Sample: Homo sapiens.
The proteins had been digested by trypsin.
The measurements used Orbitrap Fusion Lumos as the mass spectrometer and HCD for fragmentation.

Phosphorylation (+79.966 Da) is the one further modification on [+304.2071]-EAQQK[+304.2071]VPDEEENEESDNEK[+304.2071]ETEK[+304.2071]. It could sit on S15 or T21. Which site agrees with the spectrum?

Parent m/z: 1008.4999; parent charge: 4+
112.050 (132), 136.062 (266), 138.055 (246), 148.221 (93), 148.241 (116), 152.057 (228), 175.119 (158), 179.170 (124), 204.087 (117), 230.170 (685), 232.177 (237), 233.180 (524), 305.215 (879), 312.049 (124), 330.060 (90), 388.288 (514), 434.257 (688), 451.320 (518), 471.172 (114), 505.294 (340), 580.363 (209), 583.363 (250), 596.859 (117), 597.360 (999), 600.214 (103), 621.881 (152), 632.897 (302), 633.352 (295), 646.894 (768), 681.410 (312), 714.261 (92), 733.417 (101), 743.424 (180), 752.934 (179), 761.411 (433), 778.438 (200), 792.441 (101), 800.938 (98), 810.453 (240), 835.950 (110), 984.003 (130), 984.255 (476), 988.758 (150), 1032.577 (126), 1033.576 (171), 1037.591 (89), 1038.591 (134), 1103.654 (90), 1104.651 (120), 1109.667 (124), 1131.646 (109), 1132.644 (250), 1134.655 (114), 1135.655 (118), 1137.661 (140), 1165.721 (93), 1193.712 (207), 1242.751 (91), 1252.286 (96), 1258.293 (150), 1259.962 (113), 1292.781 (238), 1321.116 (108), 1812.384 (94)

The modification sits at S15, so the peptide is [+304.2071]-EAQQK[+304.2071]VPDEEENEES[+79.9663]DNEK[+304.2071]ETEK[+304.2071]. When tested against y(3) at 681.410, y(7)(2+) at 743.424 and y(4) at 810.453, the placement at S15 holds and the placement at T21 does not.

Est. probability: 99%
Identified fragments: {"597.360": "b(5)(2+)", "305.215": "tag ion", "646.894": "b(6)(2+)", "434.257": "b(1)", "451.320": "y(1)", "984.255": "precursor-H3PO4(4+)+i", "761.411": "b(4)", "505.294": "b(2)", "681.410": "y(3)", "633.352": "b(3)", "810.453": "y(4)", "1292.781": "b(6)", "580.363": "y(2)", "1193.712": "b(5)", "743.424": "y(7)(2+)", "752.934": "b(8)(2+)", "621.881": "y(5)(2+)", "984.003": "precursor-H3PO4(4+)", "471.172": "internal-PDEE", "1321.116": "y(17)-H3PO4(2+)", "600.214": "internal-PDEEE", "792.441": "y(4)-H2O", "733.417": "a(4)", "800.938": "y(8)(2+)", "1165.721": "a(5)", "714.261": "internal-PDEEEN", "1242.751": "y(5)"}